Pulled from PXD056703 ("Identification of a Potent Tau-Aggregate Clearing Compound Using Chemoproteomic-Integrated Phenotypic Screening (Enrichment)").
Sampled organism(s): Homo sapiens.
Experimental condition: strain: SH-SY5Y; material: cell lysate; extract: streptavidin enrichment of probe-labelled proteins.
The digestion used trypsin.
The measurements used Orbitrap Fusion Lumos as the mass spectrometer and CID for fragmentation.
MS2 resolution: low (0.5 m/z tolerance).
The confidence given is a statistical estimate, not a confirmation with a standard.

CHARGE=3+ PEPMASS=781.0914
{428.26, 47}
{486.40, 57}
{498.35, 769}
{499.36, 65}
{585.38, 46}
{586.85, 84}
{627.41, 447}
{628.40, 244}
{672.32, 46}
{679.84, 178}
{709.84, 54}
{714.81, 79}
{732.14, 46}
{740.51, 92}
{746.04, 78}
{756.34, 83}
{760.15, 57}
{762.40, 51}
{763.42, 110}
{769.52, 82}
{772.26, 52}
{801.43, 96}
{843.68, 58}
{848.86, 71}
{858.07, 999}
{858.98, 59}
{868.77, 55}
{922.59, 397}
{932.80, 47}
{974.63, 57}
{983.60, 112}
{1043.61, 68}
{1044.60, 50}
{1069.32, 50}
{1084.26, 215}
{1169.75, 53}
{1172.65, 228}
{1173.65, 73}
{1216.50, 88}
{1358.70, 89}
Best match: [TMT6plex]-VVTVSQEAEWDQIEPLLR, 99%
Mods: a TMT 6/10/11-plex tag on the N-terminus
Formula: C102[13C]4H170N25[15N]O33
Bonds covered: 8 of 17
Protein match: Exonuclease 3'-5' domain-containing protein 2 (EXD2, Q9NVH0)
Location: 79-96
Protein's organism: Homo sapiens
Order taken from the database: V1-V2, T3-A8, D11-Q12, P15-L17
Fragment assignments:
- 858.07: b13++
- 498.35: y4+
- 627.41: y5+
- 922.59: b14++
- 1172.65: b9+
- 1084.26: b17++
- 679.84: b10++
- 983.60: y8+
- 801.43: b12++
- 740.51: y6+
- 1358.70: b10+
- 586.85: b9++
- 1173.65: b9+ 13C
- 1043.61: b8+
- 499.36: y4+ 13C
- 1169.75: y9+
- 1044.60: b8+ 13C
- 428.26: b2+
- 585.38: y9++